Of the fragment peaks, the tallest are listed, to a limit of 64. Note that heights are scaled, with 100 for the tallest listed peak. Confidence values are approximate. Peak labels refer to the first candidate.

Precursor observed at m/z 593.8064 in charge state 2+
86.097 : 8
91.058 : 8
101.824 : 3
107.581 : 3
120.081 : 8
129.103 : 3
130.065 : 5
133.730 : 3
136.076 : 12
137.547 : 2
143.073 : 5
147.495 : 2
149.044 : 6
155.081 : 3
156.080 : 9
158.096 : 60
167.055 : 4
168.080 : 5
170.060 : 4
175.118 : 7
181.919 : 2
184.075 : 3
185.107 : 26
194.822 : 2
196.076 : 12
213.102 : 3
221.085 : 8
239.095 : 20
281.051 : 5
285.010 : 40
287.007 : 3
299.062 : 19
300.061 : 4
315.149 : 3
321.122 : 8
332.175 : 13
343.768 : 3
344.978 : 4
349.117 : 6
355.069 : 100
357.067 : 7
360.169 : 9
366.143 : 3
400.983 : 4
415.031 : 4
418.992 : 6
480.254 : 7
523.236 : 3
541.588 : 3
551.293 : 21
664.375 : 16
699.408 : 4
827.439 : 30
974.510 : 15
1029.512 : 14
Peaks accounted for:
86.097 → Imm-L/I
120.081 → Imm-F
136.076 → Imm-Y
175.118 → y1
185.107 → a1
213.102 → b1
332.175 → a2
360.169 → b2
480.254 → y4
523.236 → b3
551.293 → y5
664.375 → y6
827.439 → y7
974.510 → y8
Peptide candidates:
#1 [Delta:H(2)C(2)]-WFYIASAFR [0.85]
Modified residues: an acetaldehyde adduct on the N-terminus
Monoisotopic mass: 1185.5971 Da
Intensity explained: 30%
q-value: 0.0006
Neutral mass: 1185.598 Da
Residues whose order the peaks leave open: S6-F8

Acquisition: Species sampled: Homo sapiens. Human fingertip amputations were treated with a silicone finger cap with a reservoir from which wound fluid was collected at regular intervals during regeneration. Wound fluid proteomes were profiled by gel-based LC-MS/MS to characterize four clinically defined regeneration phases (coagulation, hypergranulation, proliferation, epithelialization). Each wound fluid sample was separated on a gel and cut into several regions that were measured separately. Sample details: material: wound fluid; clinical group: fingertip amputation wound; treatment: silicone finger cap. Enzyme: trypsin. Acquired on Q Exactive HF.